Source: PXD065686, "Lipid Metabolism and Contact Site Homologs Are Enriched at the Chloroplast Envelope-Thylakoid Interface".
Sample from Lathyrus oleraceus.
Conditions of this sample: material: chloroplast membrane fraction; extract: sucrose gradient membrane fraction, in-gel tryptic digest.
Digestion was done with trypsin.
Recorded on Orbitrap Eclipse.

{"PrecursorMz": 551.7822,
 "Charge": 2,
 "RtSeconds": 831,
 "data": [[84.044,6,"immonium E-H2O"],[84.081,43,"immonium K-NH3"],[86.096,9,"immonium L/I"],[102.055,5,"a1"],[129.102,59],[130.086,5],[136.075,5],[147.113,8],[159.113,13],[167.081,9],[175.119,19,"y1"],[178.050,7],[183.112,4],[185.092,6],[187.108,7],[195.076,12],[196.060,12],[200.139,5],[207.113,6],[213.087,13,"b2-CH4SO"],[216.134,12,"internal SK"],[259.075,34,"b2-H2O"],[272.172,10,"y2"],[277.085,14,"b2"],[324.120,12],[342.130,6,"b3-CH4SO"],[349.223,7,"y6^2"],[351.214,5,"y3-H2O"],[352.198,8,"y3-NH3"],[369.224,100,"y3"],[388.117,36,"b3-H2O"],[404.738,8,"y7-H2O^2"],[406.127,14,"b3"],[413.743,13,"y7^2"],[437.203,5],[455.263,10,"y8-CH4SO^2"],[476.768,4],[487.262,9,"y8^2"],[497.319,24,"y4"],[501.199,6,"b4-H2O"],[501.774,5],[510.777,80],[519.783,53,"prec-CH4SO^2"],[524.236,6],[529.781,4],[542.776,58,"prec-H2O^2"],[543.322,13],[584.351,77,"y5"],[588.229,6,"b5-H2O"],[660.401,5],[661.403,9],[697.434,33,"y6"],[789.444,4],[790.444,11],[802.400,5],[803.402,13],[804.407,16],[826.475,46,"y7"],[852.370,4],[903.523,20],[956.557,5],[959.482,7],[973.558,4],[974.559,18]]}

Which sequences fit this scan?
EM[Oxidation]ELSKPPR
Estimated confidence: high

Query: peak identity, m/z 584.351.
The m/z 584.351 peak is y5, meaning the last 5 residues (SKPPR), charge 1+.

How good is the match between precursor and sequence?
The theoretical m/z is 551.7817, which gives an error of +0.9 ppm.